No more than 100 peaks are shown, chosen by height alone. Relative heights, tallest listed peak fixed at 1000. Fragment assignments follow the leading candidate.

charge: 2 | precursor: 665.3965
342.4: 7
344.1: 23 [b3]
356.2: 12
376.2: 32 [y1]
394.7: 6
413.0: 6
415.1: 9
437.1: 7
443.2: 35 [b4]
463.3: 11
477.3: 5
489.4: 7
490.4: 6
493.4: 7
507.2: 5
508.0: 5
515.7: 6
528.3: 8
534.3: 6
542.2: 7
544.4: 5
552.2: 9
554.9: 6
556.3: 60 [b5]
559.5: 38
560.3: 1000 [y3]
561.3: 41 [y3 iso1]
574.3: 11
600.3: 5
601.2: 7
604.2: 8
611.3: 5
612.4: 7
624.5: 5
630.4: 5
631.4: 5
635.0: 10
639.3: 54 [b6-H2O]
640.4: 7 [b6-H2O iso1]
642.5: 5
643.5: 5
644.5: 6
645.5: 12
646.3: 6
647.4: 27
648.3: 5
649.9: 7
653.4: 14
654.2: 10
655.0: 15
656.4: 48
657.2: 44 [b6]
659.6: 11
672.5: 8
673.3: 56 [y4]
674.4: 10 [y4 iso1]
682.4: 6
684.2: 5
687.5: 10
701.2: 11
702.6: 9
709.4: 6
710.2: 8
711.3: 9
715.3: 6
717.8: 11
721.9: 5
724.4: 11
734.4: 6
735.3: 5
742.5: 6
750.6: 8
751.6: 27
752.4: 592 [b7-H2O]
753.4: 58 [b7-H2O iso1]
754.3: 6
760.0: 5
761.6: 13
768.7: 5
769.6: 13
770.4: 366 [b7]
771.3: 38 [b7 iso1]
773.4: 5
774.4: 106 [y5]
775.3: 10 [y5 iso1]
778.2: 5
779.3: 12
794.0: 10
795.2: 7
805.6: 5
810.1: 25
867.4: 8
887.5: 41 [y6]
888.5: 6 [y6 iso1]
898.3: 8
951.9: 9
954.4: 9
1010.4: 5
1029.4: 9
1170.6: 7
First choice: DLDVITIPSK(+229.16)
How sure: very strong, 99%
Calculated mass: 1328.7754 Da
Mass error: +2.3 ppm
Intensity explained: 78%
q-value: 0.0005
Species: Homo sapiens
Order not shown by the fragments: D1-D3, P8-S9

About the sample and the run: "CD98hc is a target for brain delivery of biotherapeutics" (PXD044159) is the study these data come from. Biological source: Homo sapiens. Brain capillaries lysed in DDM buffer, sonicated, reduced/alkylated, TCA-precipitated, LysC/trypsin digested, TMT 10-plex labelled, pooled, high-pH reversed-phase fractionated into 8 fractions; LC-MS2/MS3 on Orbitrap Fusion. For digestion, trypsin was used. The mass spectrometer used was Orbitrap Fusion, with CID as the fragmentation method. Low-resolution MS/MS; allow 0.5 m/z on fragment masses.